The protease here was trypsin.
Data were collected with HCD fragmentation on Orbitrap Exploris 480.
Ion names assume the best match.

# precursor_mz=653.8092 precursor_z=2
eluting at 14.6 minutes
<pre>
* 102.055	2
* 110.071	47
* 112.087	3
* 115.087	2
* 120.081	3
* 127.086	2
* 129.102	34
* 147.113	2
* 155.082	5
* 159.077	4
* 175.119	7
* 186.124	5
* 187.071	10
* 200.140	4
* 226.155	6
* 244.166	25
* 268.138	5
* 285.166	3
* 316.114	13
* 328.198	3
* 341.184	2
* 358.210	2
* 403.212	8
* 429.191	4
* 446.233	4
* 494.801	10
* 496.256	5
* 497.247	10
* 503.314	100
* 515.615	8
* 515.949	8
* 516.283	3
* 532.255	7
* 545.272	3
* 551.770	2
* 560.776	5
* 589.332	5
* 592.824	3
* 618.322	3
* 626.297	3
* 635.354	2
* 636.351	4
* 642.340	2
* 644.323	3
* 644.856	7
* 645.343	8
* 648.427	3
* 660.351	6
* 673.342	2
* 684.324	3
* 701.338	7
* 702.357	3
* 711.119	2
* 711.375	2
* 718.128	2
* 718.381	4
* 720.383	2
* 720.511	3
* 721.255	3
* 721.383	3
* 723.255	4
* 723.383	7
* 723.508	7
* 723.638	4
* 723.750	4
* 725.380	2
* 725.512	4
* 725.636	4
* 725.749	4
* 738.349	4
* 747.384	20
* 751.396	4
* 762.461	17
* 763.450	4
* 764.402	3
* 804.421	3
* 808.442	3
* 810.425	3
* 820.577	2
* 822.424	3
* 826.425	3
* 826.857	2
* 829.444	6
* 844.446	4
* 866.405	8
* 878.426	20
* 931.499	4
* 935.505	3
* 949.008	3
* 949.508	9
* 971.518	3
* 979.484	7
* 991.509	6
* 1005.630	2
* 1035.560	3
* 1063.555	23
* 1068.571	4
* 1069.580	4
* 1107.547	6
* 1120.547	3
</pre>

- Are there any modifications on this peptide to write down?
  No modifications to list.

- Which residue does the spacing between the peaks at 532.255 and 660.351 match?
  The difference is 128.096, which corresponds to lysine (K), residue mass 128.095.

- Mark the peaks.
  y1 at 175.119, y3 at 403.212, y4 at 532.255, y5 at 660.351, y6 at 747.384, y7 at 878.426, y8 at 991.509, y8 2+ at 496.256, y9 at 1120.547, y9 2+ at 560.776, b2 at 187.071, b3 at 316.114, y5-H2O at 642.340, y9-H2O 2+ at 551.770, a2 at 159.077, imm(E) at 102.055, imm(R-NH3) at 112.087

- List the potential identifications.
  GEELMSKEPMR
Probability correct: 99%
Other possibilities: none
Probable second peptide in the scan: AKQIQFDETAR, charge 2, m/z 653.84; its peaks: b2 at 200.140, b3 at 328.198, y7 at 866.405, y8 at 979.484, y9 at 1107.547